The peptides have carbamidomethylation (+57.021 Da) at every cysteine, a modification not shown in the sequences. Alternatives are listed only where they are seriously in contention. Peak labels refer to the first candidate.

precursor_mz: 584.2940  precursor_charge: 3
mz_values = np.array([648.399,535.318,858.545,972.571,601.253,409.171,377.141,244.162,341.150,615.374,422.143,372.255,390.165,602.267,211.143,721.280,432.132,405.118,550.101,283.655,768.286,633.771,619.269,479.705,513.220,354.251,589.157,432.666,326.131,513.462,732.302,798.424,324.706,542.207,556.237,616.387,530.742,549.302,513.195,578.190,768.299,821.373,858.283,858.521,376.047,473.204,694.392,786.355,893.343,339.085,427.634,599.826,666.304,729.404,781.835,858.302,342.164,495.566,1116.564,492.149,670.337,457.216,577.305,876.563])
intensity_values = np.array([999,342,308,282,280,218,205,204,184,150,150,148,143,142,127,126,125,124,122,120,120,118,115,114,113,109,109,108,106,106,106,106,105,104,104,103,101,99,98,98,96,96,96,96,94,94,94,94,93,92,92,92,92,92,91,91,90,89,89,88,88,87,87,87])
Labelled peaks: 244.162 y2 | 324.706 y5++ | 372.255 y3 | 377.141 internal DNF | 422.143 internal NFC | 535.318 y4 | 601.253 b5-H2O | 619.269 b5 | 648.399 y5 | 858.545 y7 | 893.343 b7 | 972.571 y8
Rank 1: ELDNFCNPIIYKPK
P(correct): 99%
Modifications: only the fixed ones
Calculated mass: 1749.8760 Da
Precursor error: -9.0 ppm
Matched intensity: 37%
Backbone bonds with an ion: 7 of 13
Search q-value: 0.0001
Observed mass: 1749.860 Da

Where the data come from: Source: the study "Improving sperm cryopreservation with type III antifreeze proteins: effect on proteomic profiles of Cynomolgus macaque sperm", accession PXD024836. Recorded for this sample: organism: Macaca fascicularis; material: sperm. Enzyme used for proteolysis: trypsin. Spectra were acquired on timsTOF Pro.